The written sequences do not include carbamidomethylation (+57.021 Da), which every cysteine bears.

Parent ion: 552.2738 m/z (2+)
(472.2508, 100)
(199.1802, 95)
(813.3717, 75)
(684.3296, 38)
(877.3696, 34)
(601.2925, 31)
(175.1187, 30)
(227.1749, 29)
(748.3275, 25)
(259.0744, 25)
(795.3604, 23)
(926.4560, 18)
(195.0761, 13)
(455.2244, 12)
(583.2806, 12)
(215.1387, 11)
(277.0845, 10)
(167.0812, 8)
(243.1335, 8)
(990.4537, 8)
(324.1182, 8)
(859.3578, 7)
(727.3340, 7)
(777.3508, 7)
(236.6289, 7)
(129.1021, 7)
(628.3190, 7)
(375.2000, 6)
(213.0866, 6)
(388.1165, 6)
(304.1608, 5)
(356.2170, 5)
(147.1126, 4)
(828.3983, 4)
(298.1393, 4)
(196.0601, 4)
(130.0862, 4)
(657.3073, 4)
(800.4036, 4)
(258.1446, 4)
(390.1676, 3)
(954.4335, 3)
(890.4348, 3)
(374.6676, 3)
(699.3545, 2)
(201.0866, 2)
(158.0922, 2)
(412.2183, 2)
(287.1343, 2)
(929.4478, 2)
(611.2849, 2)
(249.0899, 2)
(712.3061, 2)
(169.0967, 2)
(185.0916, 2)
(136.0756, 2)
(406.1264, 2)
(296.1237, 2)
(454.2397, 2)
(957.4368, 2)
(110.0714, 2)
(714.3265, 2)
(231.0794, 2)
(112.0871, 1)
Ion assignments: immonium R-17 = 112.0871; y1-17 = 158.0922; PA internal = 169.0967; y1 = 175.1187; a2 = 199.1802; AE internal = 201.0866; LE-28 internal = 215.1387; b2 = 227.1749; y4(2+) = 236.6289; LE internal = 243.1335; EM(+15.99)-28 internal = 249.0899; EM(+15.99)-18 internal = 259.0744; EM(+15.99) internal = 277.0845; y2-17 = 287.1343; EPA internal = 298.1393; y2 = 304.1608; b3 = 356.2170; y6(2+) = 374.6676; y3 = 375.2000; EM(+15.99)E-18 internal = 388.1165; LEM(+15.99) internal = 390.1676; EM(+15.99)E internal = 406.1264; y4-18 = 454.2397; y4-17 = 455.2244; y4 = 472.2508; y5-18 = 583.2806; y5 = 601.2925; y6-64 = 684.3296; y6 = 748.3275; y7-64 = 813.3717; y7-18 = 859.3578; y7 = 877.3696; y8-64 = 926.4560; y8 = 990.4537
Matches:
1. LLEM(+15.99)EPAER | secure, 99%
Chemical formula: C46H78N12O17S
Share of listed intensity explained: 81%
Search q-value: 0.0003

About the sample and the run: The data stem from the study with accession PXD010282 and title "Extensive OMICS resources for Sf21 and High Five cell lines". Species listed for the study: Spodoptera frugiperda and Trichoplusia ni. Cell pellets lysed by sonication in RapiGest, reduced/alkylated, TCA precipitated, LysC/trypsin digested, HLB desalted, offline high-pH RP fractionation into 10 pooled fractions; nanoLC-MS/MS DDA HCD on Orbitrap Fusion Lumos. Conditions of this sample: strain: Sf21; material: cells; extract: tryptic peptides, high pH reversed-phase prefractionated; method: MaxQuant Andromeda peak list, HCD FTMS. Proteins were digested with trypsin. The peak lists were processed by MaxQuant, which moves fragments of known charge to their 1+ m/z.